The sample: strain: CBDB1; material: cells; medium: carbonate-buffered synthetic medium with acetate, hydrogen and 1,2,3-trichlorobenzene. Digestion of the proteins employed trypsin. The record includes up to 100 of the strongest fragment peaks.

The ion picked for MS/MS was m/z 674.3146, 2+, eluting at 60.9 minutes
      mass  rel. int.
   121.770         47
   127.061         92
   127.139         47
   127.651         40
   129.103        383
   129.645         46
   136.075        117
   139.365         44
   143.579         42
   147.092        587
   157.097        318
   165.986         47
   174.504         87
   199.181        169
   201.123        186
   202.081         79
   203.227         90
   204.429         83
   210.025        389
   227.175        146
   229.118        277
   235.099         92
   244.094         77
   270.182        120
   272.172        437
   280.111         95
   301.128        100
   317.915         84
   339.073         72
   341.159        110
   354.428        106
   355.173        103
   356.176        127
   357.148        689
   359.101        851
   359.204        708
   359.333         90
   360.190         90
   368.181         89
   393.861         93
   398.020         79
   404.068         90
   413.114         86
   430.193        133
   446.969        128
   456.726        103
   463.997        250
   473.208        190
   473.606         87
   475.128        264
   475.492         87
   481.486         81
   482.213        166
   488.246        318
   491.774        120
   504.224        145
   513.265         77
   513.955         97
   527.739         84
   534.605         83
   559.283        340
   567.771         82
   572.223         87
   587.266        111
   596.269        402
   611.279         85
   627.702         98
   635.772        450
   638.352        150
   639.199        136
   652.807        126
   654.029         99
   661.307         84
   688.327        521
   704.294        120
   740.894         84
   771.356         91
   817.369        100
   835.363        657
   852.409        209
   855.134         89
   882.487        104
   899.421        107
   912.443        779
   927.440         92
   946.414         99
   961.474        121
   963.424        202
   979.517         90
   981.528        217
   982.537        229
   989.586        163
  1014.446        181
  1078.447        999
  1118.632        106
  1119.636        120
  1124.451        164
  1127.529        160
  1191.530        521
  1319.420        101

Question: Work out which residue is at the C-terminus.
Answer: That is arginine (R).

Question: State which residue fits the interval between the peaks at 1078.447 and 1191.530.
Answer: The separation is 113.083, consistent with leucine or isoleucine (L/I) at residue mass 113.084.

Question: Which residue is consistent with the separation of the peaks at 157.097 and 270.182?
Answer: Between the peaks lies a gap of 113.085, matching leucine or isoleucine (L/I), for which the residue mass is 113.084.

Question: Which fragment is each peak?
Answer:
a1: 129.10
b1: 157.10
b2: 270.18
y2: 272.17
y3: 359.20
y8-18(2+): 473.21
y8(2+): 482.21
y4: 488.25
b4: 513.27
y5: 559.28
y10-18(2+): 587.27
y10(2+): 596.27
y6: 688.33
y7: 835.36
y8-64: 899.42
y8: 963.42
y9-64: 1014.45
y9: 1078.45
y10-64: 1127.53
y10: 1191.53

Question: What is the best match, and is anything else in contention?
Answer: (+43.01)-ILDQM(+15.99)EAESPR
P(correct): 0.85
Lower-ranked matches: something unlisted, probability 0.15